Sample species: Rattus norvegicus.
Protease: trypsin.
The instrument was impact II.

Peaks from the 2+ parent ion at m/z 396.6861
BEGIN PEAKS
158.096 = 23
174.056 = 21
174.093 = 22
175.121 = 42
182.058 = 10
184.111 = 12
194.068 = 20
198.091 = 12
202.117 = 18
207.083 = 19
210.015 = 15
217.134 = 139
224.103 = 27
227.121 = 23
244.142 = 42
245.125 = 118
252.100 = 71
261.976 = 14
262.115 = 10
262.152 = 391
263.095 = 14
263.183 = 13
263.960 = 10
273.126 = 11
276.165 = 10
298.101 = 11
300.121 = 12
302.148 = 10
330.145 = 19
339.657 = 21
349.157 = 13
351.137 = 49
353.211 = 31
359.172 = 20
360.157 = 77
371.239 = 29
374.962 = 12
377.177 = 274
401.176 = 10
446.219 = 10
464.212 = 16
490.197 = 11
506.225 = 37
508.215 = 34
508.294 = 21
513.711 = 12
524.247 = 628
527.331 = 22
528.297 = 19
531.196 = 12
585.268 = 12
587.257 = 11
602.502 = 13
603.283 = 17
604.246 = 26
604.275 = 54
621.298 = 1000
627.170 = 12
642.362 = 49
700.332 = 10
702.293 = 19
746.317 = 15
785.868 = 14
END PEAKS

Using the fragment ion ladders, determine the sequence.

Given a precursor m/z of 396.6861 and a charge of 2+, the neutral mass equals 791.358 Da.

y series, C-terminal residue first, counted from water plus a proton (19.018):
y1 175.121: +156.103 = R
y2 262.152: +87.031 = S
y3 377.177: +115.025 = D
y4 524.247: +147.070 = F
y5 621.298: +97.051 = P
Taking the last y ion from MH+ leaves 171.07 = a gap that may be G + N (this step gives no order)

These singly charged ions give only part of the sequence: [gap 171.07]PFDSR.

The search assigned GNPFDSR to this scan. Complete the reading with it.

171.07 = GN (calculated 171.064)
Peptide mass: 791.356 Da (calculated).

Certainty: 99%
Fragment annotation: 175.12 is y1 | 262.15 is y2 | 377.18 is y3 | 524.25 is y4 | 621.30 is y5 | 244.14 is y2-H2O | 245.13 is y2-NH3 | 359.17 is y3-H2O | 360.16 is y3-NH3 | 603.28 is y5-H2O | 604.28 is y5-NH3 | 302.15 is y5-H2O++ | 252.10 is b3-NH3